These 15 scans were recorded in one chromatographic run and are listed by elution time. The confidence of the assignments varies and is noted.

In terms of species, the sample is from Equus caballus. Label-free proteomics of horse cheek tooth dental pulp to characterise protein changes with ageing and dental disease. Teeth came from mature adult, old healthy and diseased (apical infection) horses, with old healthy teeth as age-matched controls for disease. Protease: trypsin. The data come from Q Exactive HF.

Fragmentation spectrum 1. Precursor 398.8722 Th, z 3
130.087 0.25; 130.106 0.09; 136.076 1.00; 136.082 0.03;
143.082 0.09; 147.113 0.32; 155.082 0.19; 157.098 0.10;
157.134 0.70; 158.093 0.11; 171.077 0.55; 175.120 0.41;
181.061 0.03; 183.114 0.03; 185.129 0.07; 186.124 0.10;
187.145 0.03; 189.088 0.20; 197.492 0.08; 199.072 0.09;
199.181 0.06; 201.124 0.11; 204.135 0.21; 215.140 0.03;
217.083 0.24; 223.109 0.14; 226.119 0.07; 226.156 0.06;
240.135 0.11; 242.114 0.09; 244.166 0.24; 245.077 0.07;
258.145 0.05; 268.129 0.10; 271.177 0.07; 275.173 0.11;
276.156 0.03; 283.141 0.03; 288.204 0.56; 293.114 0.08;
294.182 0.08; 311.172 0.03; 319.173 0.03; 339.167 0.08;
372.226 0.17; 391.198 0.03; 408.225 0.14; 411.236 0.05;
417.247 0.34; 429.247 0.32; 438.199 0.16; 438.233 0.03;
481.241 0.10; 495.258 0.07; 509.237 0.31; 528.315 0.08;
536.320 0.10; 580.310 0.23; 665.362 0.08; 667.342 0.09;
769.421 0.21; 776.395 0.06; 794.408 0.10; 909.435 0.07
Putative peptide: AITDEEKNFK (0.99)
Annotated peaks: a2 at 157.134, y1 at 147.113, y1-NH3 at 130.087, y3 at 408.225, y6 at 794.408, y4 at 536.320, y2 at 294.182, y5 at 665.362, y7 at 909.435, b2 at 185.129, y6-H2O at 776.395, y3-NH3 at 391.198

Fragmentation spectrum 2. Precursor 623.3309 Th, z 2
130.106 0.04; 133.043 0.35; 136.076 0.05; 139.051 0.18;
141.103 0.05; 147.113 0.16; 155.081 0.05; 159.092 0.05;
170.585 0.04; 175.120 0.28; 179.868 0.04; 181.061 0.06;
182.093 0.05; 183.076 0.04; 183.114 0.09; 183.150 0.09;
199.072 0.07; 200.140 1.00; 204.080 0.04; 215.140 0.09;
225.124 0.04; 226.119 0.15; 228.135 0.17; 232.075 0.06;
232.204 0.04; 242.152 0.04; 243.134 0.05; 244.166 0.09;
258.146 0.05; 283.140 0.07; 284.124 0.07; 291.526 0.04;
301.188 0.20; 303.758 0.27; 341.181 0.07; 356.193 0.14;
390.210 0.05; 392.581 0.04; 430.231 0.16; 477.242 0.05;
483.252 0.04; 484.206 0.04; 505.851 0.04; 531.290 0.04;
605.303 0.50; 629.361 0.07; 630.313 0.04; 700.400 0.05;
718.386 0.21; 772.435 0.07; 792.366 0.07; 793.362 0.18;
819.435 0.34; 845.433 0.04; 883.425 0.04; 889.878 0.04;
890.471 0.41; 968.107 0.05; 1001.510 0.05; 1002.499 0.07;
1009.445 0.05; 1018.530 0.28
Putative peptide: NIQATLGASSQR (0.99)
Annotated peaks: a2 at 200.140, y6 at 605.303, y9 at 890.471, y8 at 819.435, y1 at 175.120, y10 at 1018.530, y7 at 718.386, b2 at 228.135, b3 at 356.193, TL internal at 215.140, y4 at 477.242, y10-NH3 at 1001.510, y3 at 390.210, IQ internal at 242.152

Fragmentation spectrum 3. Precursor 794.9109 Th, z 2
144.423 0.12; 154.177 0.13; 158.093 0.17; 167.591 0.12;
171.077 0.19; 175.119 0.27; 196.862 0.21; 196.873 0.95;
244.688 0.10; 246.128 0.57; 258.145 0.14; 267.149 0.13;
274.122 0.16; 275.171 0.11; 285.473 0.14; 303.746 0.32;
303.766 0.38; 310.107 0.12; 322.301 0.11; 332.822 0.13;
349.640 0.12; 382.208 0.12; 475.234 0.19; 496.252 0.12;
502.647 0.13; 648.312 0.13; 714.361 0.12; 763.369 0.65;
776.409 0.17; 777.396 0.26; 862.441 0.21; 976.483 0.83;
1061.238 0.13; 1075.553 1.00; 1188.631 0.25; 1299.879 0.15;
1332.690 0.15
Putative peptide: GAQGSIVNVSSQASQR (0.90)
Annotated peaks: y10 at 1075.553, y9 at 976.483, y7 at 763.369, y1 at 175.119, y11 at 1188.631, y8 at 862.441, y1-NH3 at 158.093, y13 at 1332.690, GSI internal at 258.145, b6-H2O at 496.252

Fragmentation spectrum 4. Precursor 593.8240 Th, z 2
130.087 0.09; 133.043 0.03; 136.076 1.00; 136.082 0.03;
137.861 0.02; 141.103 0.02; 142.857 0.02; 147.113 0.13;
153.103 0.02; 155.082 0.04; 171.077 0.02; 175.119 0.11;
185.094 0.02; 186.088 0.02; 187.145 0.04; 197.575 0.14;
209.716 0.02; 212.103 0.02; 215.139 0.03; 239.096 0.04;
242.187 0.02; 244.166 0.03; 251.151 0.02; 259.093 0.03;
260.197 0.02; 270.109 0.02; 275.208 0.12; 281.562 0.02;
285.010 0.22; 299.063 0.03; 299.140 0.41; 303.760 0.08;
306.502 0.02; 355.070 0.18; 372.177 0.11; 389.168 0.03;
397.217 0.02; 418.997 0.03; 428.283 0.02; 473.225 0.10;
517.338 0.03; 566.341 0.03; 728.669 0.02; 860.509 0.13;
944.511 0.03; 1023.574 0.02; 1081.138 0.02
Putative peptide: YYTLEEIKK (0.98)
Annotated peaks: imm Y at 136.076, a2 at 299.140, y1 at 147.113, y7 at 860.509, y2 at 275.208, LEE internal at 372.177, TLEE internal at 473.225, y1-NH3 at 130.087, TL-CO internal at 187.145, TL internal at 215.139, EE internal at 259.093, y4 at 517.338, y8 at 1023.574, IK internal at 242.187

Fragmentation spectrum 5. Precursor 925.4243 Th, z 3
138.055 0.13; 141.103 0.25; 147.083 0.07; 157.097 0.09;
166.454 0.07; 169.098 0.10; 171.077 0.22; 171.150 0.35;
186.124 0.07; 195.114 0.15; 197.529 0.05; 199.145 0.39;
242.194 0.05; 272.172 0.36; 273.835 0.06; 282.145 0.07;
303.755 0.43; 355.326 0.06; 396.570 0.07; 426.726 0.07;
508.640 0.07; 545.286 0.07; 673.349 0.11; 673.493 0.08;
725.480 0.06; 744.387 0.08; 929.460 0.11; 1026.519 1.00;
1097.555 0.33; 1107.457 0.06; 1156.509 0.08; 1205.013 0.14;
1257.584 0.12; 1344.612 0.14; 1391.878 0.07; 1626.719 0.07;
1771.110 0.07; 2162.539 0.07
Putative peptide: VVAPPPSPC[Carbamidomethyl]EDGSHSC[Carbamidomethyl]APGQAQC[Carbamidomethyl]IPR (0.90)
Annotated peaks: y9 at 1026.519, b2 at 199.145, y2 at 272.172, a2 at 171.150, y10 at 1097.555, AP-CO internal at 141.103, PP internal at 195.114, y12 at 1344.612, y11 at 1257.584, y5 at 673.349, y8 at 929.460, AP internal at 169.098, y6 at 744.387, y4 at 545.286, PPS internal at 282.145, y20++ at 1107.457

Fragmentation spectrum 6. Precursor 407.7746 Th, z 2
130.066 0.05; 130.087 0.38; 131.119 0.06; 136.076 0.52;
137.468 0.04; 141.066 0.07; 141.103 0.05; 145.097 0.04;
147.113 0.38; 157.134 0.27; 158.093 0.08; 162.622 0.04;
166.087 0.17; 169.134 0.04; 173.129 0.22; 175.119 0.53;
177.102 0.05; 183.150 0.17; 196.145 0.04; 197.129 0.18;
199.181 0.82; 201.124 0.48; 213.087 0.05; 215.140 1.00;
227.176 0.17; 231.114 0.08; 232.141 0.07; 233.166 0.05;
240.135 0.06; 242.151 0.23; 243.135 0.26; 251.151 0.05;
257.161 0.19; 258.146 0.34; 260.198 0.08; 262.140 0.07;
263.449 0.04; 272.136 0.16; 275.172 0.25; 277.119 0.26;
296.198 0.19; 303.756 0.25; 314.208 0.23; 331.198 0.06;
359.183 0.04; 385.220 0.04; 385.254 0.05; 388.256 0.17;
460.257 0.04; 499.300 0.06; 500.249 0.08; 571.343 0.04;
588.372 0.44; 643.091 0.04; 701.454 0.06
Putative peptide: LISILQK (0.75) / LISIIQK (0.15)
I/L variants: identical fragment masses.
Annotated peaks under the best match: a2 at 199.181, y5 at 588.372, y1-NH3 at 130.087, y1 at 147.113, y2-NH3 at 258.146, y2 at 275.172, b3 at 314.208, b3-H2O at 296.198, y2-H2O at 257.161, b2 at 227.176, y3 at 388.256, y6 at 701.454, y5-NH3 at 571.343

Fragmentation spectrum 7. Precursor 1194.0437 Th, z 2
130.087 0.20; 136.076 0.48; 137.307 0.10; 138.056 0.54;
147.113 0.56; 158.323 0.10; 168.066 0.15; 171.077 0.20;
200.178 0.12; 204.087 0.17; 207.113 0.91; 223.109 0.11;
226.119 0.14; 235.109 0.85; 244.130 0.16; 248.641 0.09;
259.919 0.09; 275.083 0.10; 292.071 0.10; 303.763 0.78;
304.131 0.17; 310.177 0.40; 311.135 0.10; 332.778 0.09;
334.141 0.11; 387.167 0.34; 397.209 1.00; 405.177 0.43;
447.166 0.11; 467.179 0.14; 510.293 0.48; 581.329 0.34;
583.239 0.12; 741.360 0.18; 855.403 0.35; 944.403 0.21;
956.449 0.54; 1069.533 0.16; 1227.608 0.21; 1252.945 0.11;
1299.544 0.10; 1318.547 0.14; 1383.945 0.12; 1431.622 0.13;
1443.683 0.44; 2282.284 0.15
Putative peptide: SFSTYDKDTDSAITNC[Carbamidomethyl]ALSYK (0.99)
Annotated peaks: y3 at 397.209, a2 at 207.113, b2 at 235.109, y1 at 147.113, y8 at 956.449, imm Y at 136.076, y4 at 510.293, y13 at 1443.683, b4-H2O at 405.177, y2 at 310.177, y7 at 855.403, y5 at 581.329, b8 at 944.403, y11 at 1227.608, y1-NH3 at 130.087, y6 at 741.360, b3-H2O at 304.131, DK internal at 244.130, y9 at 1069.533, b12 at 1318.547, STYD internal at 467.179, b13 at 1431.622, TNC[Carbamidomethyl]A internal at 447.166, NC[Carbamidomethyl] internal at 275.083

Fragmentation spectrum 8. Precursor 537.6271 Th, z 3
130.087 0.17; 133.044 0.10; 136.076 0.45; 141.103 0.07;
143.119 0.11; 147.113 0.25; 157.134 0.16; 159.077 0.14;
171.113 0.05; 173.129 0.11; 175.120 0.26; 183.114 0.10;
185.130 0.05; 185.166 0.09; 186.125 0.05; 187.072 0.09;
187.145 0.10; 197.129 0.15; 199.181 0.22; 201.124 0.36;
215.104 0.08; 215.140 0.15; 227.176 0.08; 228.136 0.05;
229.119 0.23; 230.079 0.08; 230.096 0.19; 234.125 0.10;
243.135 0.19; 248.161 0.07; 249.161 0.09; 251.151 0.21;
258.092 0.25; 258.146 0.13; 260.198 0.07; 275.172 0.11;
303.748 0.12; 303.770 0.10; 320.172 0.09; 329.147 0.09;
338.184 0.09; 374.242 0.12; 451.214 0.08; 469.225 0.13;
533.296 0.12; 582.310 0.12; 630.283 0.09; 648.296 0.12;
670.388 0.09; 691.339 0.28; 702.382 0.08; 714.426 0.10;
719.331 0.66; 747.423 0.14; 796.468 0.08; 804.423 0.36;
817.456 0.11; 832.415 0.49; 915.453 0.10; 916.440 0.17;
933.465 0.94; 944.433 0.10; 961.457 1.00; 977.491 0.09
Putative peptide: LHSMIVDLDNVVQK (0.90)
Annotated peaks: y1 at 147.113, b2 at 251.151, y1-NH3 at 130.087, b4 at 469.225, y2-NH3 at 258.146, y3 at 374.242, b5 at 582.310, y2 at 275.172, b3 at 338.184, b3-H2O at 320.172, y6 at 702.382, b4-H2O at 451.214

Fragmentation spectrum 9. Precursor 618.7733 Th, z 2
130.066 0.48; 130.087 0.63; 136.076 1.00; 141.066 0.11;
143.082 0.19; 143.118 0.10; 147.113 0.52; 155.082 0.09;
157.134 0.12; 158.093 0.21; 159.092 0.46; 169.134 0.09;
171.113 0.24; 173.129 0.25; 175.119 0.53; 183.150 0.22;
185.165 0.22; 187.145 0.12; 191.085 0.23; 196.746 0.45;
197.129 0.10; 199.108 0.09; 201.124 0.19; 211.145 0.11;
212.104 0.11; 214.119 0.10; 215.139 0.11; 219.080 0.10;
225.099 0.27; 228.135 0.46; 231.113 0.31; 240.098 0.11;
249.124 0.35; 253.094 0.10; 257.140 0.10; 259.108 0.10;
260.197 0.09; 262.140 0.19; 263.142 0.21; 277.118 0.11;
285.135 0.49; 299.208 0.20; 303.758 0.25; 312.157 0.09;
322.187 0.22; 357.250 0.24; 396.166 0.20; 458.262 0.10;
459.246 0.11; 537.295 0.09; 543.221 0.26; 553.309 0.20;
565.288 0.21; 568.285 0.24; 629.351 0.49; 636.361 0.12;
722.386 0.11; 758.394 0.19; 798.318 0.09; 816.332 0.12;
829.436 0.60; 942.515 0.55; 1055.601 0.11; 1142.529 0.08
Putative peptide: HFEEWSASML (0.90)
Annotated peaks: b2 at 285.135, imm W at 159.092, b4 at 543.221, y2 at 263.142, b3-H2O at 396.166, b6 at 816.332, a2 at 257.140, b6-H2O at 798.318
Probable second peptide in the scan: IGGVQQDTILAEGLHFR/3 at m/z 618.67, with b2 at 171.113, y1 at 175.119, b3 at 228.135, y2 at 322.187, y3 at 459.246, y5 at 629.351, y6 at 758.394, y7 at 829.436, y8 at 942.515, y9 at 1055.601

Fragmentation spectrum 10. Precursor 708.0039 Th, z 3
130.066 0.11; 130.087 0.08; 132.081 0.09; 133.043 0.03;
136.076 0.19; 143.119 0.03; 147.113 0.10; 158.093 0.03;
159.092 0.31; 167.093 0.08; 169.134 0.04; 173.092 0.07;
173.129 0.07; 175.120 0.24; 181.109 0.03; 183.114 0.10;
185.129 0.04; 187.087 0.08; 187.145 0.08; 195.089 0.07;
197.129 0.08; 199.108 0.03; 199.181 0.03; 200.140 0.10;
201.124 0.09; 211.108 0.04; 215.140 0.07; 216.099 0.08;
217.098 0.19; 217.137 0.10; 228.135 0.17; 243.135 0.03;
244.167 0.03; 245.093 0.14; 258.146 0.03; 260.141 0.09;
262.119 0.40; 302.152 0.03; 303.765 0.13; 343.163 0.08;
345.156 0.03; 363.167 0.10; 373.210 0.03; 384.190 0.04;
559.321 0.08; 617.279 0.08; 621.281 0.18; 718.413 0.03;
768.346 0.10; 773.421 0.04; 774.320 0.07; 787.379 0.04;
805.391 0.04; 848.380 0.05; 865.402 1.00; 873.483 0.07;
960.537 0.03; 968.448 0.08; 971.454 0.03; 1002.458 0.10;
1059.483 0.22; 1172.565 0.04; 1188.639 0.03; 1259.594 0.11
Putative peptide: FNTWGGSLSLGHPFGATGC[Carbamidomethyl]R (0.99)
Annotated peaks: y8 at 865.402, b2 at 262.119, imm W at 159.092, y1 at 175.120, y10 at 1059.483, y6 at 621.281, b2-NH3 at 245.093, y12 at 1259.594, SL-H2O internal at 183.114, b3 at 363.167, y9 at 1002.458, y7 at 768.346, SL internal at 201.124, GH-CO internal at 167.093, NT internal at 216.099, GH internal at 195.089, SL-CO internal at 173.129, AT internal at 173.092, y8-NH3 at 848.380, y11 at 1172.565, y16++ at 787.379, y1-NH3 at 158.093, imm C(cam) at 133.043, PFG internal at 302.152, GSL internal at 258.146, b3-H2O at 345.156

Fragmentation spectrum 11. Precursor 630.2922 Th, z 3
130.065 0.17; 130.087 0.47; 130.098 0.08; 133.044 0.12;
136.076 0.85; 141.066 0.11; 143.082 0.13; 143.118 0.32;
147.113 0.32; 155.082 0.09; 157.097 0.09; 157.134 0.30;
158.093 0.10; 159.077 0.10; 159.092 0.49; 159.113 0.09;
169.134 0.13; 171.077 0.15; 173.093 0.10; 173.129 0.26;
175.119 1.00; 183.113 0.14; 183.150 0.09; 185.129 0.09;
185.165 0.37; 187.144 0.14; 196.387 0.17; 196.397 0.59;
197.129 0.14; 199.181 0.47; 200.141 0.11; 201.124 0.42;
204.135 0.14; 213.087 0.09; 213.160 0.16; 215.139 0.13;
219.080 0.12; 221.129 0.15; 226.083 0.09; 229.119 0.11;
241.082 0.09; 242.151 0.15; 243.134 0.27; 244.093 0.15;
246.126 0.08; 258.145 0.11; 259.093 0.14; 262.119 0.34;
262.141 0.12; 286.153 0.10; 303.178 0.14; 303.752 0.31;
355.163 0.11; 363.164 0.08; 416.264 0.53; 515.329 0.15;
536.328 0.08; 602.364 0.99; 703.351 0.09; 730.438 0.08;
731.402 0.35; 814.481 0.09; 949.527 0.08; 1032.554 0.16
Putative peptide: FTLEEEYDMESVLQR (0.90)
Annotated peaks: y1 at 175.119, y5 at 602.364, imm Y at 136.076, y3 at 416.264, y6 at 731.402, a2 at 221.129, y4 at 515.329, y2 at 303.178, y1-NH3 at 158.093, y2-NH3 at 286.153

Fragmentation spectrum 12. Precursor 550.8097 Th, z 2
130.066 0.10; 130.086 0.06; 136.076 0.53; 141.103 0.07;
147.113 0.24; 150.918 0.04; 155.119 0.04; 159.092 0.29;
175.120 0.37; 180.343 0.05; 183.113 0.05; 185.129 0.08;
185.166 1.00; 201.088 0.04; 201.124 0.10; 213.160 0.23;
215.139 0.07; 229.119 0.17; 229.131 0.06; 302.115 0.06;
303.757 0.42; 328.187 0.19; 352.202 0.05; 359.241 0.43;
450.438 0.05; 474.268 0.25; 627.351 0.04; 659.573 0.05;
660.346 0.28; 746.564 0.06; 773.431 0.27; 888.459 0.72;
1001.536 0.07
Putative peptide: VIDLWDLAR (0.99)
Annotated peaks: a2 at 185.166, y7 at 888.459, y3 at 359.241, y1 at 175.120, imm W at 159.092, y5 at 660.346, y6 at 773.431, y4 at 474.268, b2 at 213.160, b3 at 328.187, ID internal at 229.119, ID-CO internal at 201.124, LA internal at 185.129, y8 at 1001.536, WD internal at 302.115, y2-NH3 at 229.131, b5 at 627.351

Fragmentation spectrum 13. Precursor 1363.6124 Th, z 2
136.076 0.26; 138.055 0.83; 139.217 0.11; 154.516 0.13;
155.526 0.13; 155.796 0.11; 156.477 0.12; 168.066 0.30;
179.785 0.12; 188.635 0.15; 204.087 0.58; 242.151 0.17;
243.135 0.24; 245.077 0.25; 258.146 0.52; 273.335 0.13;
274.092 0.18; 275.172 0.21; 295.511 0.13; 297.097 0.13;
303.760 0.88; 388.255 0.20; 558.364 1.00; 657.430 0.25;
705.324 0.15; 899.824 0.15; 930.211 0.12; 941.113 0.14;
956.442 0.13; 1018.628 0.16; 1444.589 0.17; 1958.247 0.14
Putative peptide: LEEEDEDQDDGESGC[Carbamidomethyl]TFLVGLIQK (0.90)
Annotated peaks: y5 at 558.364, y2-NH3 at 258.146, y6 at 657.430, b2 at 243.135, y2 at 275.172, y3 at 388.255, y9 at 1018.628

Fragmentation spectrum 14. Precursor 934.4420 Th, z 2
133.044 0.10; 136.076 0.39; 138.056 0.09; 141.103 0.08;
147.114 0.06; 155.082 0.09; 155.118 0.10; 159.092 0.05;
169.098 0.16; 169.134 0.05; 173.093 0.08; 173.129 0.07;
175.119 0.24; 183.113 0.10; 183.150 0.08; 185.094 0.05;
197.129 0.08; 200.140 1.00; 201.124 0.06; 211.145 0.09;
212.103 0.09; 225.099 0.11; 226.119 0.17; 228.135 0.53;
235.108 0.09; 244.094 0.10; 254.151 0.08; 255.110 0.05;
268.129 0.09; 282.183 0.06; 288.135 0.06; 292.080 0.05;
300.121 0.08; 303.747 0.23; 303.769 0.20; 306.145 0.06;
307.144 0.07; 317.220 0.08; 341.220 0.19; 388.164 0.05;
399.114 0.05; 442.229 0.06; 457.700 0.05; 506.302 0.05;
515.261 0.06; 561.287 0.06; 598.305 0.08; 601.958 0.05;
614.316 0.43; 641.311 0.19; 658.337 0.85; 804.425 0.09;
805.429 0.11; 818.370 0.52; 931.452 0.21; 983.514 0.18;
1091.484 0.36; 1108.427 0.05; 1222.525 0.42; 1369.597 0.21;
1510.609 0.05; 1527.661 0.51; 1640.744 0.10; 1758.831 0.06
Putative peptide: NLIGTFMC[Carbamidomethyl]IC[Carbamidomethyl]PPGMTR (0.99)
Annotated peaks: a2 at 200.140, y6 at 658.337, b2 at 228.135, y7 at 818.370, y13 at 1527.661, y10 at 1222.525, y9 at 1091.484, y1 at 175.119, y8 at 931.452, y11 at 1369.597, y6-NH3 at 641.311, b3 at 341.220, imm C(cam) at 133.044, y14 at 1640.744, PG internal at 155.082, GTF internal at 306.145, GTF-H2O internal at 288.135, y5 at 561.287, MC[Carbamidomethyl] internal at 292.080

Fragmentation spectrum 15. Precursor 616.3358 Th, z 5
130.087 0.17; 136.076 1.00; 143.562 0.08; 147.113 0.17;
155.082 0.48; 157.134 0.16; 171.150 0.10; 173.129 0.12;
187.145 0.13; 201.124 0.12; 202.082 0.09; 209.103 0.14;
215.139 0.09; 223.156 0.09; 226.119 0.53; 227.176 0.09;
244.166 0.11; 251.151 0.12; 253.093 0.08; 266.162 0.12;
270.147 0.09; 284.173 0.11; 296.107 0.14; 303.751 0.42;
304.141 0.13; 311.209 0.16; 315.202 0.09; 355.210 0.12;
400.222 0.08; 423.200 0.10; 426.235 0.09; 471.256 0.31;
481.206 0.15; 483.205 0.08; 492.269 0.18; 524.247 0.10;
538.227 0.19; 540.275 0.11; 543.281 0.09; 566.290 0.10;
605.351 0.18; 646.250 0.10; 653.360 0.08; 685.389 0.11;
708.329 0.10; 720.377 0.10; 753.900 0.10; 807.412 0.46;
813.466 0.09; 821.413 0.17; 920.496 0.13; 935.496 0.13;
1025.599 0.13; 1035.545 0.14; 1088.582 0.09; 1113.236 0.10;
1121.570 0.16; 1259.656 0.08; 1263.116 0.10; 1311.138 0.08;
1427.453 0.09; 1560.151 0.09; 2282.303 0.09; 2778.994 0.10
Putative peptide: KVGDALTLAVGHLDDLPGALSNLSDLHAHK (0.90)
Annotated peaks: PGA internal at 226.119, y7 at 807.412, b5 at 471.256, y5 at 605.351, y4 at 492.269, y1 at 147.113, y1-NH3 at 130.087, y10 at 1121.570, HLDD internal at 481.206, b11 at 1025.599, y8 at 920.496, y2-H2O at 266.162, y3 at 355.210, y2 at 284.173, b7 at 685.389, PGALSN internal at 540.275, y6 at 720.377, GHLD internal at 423.200, PGALS internal at 426.235, b4 at 400.222